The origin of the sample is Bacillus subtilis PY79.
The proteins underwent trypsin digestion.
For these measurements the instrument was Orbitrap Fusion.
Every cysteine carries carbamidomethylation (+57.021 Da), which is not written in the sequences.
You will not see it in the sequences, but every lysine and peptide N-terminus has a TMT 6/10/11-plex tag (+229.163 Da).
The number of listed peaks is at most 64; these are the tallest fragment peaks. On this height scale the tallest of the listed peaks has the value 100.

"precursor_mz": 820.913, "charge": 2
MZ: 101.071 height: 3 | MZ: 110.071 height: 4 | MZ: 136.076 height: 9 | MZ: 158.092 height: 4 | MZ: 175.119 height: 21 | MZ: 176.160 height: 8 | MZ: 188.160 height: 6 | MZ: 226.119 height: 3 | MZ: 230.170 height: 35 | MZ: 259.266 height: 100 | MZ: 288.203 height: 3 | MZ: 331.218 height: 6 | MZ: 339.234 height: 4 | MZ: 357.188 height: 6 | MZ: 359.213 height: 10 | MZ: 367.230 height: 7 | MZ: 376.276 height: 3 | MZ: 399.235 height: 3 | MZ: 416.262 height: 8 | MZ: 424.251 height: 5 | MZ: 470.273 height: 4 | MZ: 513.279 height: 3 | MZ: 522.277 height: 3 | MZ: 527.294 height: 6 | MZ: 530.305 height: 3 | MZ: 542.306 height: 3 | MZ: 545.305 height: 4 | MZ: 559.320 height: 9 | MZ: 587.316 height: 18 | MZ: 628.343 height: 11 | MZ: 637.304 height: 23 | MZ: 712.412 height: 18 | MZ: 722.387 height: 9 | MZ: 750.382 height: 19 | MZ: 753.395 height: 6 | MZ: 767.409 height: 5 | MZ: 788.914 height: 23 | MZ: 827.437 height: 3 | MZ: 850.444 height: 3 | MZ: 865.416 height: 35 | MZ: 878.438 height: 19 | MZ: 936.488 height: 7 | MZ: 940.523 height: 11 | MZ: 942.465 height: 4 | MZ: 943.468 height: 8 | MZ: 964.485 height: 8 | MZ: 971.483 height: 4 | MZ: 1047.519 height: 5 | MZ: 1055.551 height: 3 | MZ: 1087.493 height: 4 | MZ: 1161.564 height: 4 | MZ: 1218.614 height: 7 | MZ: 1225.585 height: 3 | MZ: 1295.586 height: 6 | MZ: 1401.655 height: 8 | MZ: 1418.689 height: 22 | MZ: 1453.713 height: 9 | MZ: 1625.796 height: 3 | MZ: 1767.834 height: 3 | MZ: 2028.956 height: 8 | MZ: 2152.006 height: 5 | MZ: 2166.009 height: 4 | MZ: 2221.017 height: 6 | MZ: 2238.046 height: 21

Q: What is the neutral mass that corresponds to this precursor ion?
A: Take the m/z, subtract 1.00728, multiply what remains by 2, and you get 1639.811 Da.

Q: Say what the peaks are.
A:
Q immonium: 101.07
Y immonium: 136.08
y1-NH3: 158.09
y1: 175.12
intact tag: 230.17
a1: 331.22
b1: 359.21
y3-NH3: 399.24
y3: 416.26
y4-NH3: 513.28
b2: 522.28
y4: 530.31
b3: 637.30
y6-CH4SO: 712.41
b4: 750.38
prec-CH4SO++: 788.91
y7-CH4SO: 827.44
b5: 865.42
a6: 936.49
y8-CH4SO: 940.52
b6: 964.49
b7-CH4SO: 1047.52
y9-CH4SO: 1055.55
b8-CH4SO: 1161.56
y10-CH4SO: 1218.61

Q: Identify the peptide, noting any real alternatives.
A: EYDIDVM[Oxidation]NLQR
ID confidence: very high, 98%
Competing matches: n/a